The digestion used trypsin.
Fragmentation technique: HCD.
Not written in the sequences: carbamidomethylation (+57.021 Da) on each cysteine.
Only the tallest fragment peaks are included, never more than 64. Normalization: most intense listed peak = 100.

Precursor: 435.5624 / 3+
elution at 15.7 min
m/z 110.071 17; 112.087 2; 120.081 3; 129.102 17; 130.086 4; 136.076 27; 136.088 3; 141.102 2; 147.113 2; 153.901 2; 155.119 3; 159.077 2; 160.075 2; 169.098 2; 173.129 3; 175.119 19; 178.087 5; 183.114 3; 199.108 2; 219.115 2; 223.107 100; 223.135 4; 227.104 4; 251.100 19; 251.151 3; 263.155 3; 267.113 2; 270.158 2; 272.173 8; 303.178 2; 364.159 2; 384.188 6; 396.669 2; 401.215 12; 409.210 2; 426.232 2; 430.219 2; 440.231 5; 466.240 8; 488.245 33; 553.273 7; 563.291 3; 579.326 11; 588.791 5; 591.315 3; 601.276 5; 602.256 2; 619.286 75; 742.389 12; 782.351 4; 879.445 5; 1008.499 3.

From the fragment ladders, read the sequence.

The precursor sits at m/z 435.5624 with charge 3+, so the neutral mass is 1303.665 Da.

y ions, from the C-terminus, starting at water plus a proton (19.018):
y1 175.119: +156.101 = R
y2 303.178: +128.059 = Q
y3 466.240: +163.062 = Y
y4 579.326: +113.086 = L/I
y5 742.389: +163.063 = Y
y6 879.445: +137.056 = H
y7 1008.499: +129.054 = E
Beyond the last y ion, up to the whole peptide (MH+): 296.17 = a stretch that the mass alone does not identify

b ladder from the N-terminus, baseline proton = 1.007:
b 426.232: +425.225 = a stretch that the mass alone does not identify
b 563.291: +137.059 = H

Reading, N- to C-terminus: {296.17}EHYLYQR (unresolved stretches are given as masses). L = Leu or Ile.

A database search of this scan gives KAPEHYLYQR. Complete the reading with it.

KAP accounts for the 296.17 gap (calc. 296.185).
Its calculated mass is 1303.667 Da, and the precursor gives 1303.665.

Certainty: 0.99
Marked peaks: 110.071 -> imm(H) | 112.087 -> imm(R-NH3) | 136.076 -> imm(Y) | 175.119 -> y1 | 183.114 -> b2-NH3 | 303.178 -> y2 | 364.159 -> internal-PEH | 409.210 -> b4-NH3 | 426.232 -> b4 | 440.231 -> y6++ | 466.240 -> y3 | 553.273 -> y8++ | 563.291 -> b5 | 579.326 -> y4 | 588.791 -> y9++ | 742.389 -> y5 | 879.445 -> y6 | 1008.499 -> y7